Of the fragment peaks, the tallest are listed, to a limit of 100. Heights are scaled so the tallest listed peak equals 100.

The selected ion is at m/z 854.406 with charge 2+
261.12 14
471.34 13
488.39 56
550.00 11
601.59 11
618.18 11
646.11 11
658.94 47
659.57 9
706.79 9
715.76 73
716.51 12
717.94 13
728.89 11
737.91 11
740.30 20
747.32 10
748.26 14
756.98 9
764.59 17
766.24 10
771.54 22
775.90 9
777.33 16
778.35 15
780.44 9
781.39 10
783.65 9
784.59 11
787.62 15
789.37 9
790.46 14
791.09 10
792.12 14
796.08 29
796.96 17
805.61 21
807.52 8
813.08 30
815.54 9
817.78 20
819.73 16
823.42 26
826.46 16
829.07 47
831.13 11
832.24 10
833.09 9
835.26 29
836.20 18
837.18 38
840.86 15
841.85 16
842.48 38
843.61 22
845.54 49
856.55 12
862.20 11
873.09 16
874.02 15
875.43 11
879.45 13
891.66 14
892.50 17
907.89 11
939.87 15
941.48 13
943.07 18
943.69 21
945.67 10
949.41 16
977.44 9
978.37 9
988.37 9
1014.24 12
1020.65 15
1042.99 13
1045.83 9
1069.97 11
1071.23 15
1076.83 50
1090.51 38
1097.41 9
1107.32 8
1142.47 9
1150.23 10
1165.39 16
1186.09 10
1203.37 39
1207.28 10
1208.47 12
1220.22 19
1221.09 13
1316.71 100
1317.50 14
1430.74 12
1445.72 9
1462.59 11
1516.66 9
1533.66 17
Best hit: YNNPEFNDLINQAR
Confidence: confident, 99%
Modifications: none
Chemical formula: C74H110N22O25
Monoisotopic mass: 1706.8012 Da
Bonds covered: 8 of 13
Protein match: ABC transporter substrate-binding protein (CPZ25_018605, A0A4P9CC44)
Location: 451-464
Residues whose order the peaks leave open: Y1-N2, P4-E5, F6-N7, D8-L9, N11-Q12
Fragment matches: 261.12 b2-NH3 | 488.39 y4 | 618.18 b5 | 658.94 y11++ | 715.76 y12++ | 747.32 b6-H2O | 748.26 b6-NH3 | 829.07 y7 | 845.54 precursor-H2O++ | 862.20 b7-NH3 | 879.45 b7 | 1090.51 y9 | 1107.32 b9 | 1316.71 y11 | 1430.74 y12 | 1462.59 b12 | 1516.66 b13-NH3 | 1533.66 b13

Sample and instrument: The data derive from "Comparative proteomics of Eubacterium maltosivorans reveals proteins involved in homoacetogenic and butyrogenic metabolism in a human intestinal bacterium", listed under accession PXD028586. The sample was taken from Eubacterium maltosivorans. Recorded for this sample: material: cells; time: late exponential phase. Digestion: trypsin. Fragmentation was carried out by CID, with LTQ Orbitrap as the instrument. Low-resolution MS/MS; allow 0.5 m/z on fragment masses.